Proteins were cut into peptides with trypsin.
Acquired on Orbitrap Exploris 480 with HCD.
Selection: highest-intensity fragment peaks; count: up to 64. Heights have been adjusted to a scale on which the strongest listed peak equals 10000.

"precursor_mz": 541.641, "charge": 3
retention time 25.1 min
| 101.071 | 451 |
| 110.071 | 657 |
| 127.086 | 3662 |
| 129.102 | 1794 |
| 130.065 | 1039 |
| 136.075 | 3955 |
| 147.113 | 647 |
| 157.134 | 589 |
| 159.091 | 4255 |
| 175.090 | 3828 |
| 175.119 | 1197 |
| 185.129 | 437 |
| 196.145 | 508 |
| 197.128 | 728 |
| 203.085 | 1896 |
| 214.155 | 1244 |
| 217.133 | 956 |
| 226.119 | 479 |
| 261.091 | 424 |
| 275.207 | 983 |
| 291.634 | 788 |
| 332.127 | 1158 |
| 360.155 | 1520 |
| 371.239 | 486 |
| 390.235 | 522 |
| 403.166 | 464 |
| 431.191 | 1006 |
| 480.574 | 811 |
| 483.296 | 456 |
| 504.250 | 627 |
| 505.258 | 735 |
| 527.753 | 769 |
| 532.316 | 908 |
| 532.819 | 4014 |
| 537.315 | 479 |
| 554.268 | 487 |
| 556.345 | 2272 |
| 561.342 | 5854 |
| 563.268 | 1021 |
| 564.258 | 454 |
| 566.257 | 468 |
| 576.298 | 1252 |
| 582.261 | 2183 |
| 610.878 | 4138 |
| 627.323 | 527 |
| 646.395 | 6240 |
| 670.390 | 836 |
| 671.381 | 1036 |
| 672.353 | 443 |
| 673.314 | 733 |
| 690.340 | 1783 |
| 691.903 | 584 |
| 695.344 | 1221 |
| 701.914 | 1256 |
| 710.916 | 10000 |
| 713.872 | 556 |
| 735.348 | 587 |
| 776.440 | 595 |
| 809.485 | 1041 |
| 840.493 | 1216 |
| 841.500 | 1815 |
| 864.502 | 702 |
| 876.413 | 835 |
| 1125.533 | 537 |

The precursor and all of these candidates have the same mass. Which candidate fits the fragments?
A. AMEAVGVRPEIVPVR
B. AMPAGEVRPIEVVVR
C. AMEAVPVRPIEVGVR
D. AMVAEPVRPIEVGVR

Option A: AMEAVGVRPEIVPVR. Totals of matched b and y ions: 12 for A, 5 for B, 9 for C and 5 for D.

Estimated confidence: near certain, 99%
Peak identities:
175.119 y1
371.239 y3
809.485 y7
483.296 y8 2+
561.342 y10 2+
610.878 y11 2+
646.395 y12 2+
710.916 y13 2+
776.440 y14 2+
203.085 b2
332.127 b3
403.166 b4
701.914 y13-H2O 2+
175.090 a2
197.128 int. VP
261.091 int. ME
Further peaks fit a co-eluting peptide: NKDSHIPFDAYWNADDKK (4+, m/z 541.76): y1 147.113, y2 275.207, y3 390.235, y4 505.258, y5 576.298, b5 582.261, y6 690.340, b6 695.344, b10 1125.533